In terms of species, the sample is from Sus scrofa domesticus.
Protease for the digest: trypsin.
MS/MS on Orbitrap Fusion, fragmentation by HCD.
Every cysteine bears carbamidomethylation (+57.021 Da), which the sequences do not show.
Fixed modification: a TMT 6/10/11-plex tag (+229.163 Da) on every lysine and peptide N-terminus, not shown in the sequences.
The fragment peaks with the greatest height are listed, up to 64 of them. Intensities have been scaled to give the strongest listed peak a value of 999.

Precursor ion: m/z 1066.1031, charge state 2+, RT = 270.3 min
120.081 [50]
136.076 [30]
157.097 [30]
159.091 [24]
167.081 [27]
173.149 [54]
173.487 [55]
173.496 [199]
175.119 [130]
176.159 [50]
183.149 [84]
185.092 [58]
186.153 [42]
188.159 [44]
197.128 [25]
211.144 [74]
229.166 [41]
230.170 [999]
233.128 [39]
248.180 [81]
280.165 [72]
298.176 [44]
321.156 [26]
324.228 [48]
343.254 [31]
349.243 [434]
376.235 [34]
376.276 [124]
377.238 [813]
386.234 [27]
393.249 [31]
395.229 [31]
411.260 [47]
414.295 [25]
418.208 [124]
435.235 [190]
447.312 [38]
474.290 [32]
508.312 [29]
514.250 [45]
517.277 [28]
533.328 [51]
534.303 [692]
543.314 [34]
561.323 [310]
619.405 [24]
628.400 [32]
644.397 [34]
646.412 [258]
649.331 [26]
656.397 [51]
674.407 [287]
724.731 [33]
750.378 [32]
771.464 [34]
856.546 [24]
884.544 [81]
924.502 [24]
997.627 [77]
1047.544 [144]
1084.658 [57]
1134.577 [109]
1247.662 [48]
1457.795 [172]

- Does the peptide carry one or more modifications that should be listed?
  No, there is none to report.

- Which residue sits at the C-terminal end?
  Arginine, written R.

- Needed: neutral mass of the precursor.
  The calculation (m/z − 1.00728) × 2 returns 2130.192 Da.

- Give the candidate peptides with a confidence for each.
  #1 FPSLPLLSPSLTDVPYR | 99%

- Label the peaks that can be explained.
  - imm(F), 120.081
- imm(Y), 136.076
- internal PS-CO, 157.097
- internal PS-H2O, 167.081
- y1, 175.119
- internal LP-CO, 183.149
- internal PS, 185.092
- internal VP, 197.128
- internal LP, 211.144
- tag ion, 230.170
- internal PSL-H2O, 280.165
- internal PSL, 298.176
- y2-NH3, 321.156
- internal LPL, 324.228
- a1, 349.243
- b1, 377.238
- internal PSLP, 395.229
- internal SLPL, 411.260
- y3-NH3, 418.208
- y3, 435.235
- b2, 474.290
- internal PSLPL, 508.312
- internal PSLTD, 514.250
- y4-NH3, 517.277
- a3, 533.328
- y4, 534.303
- b3-H2O, 543.314
- b3, 561.323
- a4, 646.412
- y5, 649.331
- b4-H2O, 656.397
- b4, 674.407
- y6, 750.378
- b5, 771.464
- a6, 856.546
- b6, 884.544
- b7, 997.627
- y9, 1047.544
- b8, 1084.658
- y10, 1134.577
- y11, 1247.662
- y13, 1457.795

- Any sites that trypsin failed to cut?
  No missed cleavages.

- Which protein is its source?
  Glycogen debranching enzyme (A0A8D2C351), residues 1062 to 1078 (not unique: other genes encoding it, 37).